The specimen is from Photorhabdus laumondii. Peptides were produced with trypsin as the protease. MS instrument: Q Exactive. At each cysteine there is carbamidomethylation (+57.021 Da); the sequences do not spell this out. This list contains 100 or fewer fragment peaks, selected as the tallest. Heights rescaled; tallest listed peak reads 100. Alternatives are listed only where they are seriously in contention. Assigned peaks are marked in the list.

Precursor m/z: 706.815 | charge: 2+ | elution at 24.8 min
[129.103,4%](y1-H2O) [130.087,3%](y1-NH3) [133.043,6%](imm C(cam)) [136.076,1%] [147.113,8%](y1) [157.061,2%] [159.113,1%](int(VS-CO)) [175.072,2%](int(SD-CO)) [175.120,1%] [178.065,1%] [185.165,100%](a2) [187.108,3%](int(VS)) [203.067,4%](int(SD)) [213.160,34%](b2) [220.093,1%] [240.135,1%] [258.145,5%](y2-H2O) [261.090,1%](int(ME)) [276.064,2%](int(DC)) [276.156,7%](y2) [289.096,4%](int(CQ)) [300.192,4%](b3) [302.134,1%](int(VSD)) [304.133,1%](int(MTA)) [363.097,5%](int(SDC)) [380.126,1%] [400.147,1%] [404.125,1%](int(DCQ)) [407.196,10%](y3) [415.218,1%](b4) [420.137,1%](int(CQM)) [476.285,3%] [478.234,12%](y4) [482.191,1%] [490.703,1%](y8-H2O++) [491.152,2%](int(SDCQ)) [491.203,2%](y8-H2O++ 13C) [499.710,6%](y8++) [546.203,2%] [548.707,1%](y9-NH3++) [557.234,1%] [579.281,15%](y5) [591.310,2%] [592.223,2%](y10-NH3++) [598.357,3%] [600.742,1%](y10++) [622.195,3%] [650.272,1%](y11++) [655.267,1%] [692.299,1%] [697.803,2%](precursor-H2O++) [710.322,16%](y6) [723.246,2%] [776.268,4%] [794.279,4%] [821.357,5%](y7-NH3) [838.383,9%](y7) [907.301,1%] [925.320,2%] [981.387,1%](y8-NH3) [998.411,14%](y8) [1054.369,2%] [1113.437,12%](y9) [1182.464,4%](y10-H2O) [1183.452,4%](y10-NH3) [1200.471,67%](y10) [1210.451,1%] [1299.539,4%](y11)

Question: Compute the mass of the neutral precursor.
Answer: 1411.615 Da, from (m/z − 1.00728) × 2.

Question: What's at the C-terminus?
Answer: It is lysine (K).

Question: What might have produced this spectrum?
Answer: LVSDCQMTAMEK
Assignment confidence: confident

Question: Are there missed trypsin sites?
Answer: Zero.

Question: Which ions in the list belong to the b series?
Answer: b2, b3 and b4.